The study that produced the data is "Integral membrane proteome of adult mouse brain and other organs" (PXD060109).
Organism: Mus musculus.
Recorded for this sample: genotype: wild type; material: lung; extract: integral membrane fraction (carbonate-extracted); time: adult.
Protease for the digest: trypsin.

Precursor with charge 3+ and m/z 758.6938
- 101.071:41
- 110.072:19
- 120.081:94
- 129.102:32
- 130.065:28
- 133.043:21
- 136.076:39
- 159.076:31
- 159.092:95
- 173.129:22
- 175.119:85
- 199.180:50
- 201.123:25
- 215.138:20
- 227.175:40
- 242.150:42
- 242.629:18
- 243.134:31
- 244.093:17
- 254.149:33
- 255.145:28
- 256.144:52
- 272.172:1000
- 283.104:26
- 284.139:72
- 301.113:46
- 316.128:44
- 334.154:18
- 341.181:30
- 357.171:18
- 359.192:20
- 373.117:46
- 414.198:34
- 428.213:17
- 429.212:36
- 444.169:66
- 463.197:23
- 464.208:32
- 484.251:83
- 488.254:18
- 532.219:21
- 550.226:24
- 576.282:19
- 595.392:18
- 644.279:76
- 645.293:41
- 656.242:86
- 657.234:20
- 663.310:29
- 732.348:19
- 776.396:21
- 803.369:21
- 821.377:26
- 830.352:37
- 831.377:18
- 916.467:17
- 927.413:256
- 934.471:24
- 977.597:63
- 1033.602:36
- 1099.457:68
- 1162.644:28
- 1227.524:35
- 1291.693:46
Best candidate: ASLSFWELLQGDPWC(+57.02)PDPR
Confidence: 99%
Formula: C104H148N26O30S; Precursor mass error: +0.9 ppm; Bond coverage: 12 of 18; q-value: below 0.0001; Residues whose order the peaks leave open: A1-S2, L3-S4, F5-E7, G11-D12, P16-D17
Ions assigned:
101.071,immonium Q
120.081,immonium F
133.043,immonium C(cam)
159.076,b2
159.092,immonium W
173.129,SL-CO internal
175.119,y1
199.180,LL-CO internal
201.123,SL internal
215.138,EL-CO internal
227.175,LL internal
242.150,LQ internal
242.629,y4 2+
243.134,EL internal
254.149,b3-H2O
255.145,y2-NH3
256.144,PW-CO internal
272.172,y2
284.139,PW internal
301.113,QGD internal
316.128,WE internal
334.154,FW internal
341.181,b4-H2O
359.192,b4
373.117,C(+57.02)PD internal
414.198,LQGD internal
429.212,WEL internal
444.169,PWC(+57.02) internal
463.197,FWE internal
464.208,y7 2+
484.251,y4
488.254,b5-H2O
550.226,y9 2+
576.282,FWEL internal
644.279,y5
803.369,b7-H2O
821.377,b7
830.352,y6
916.467,b8-H2O
927.413,y7
934.471,b8
1099.457,y9
1227.524,y10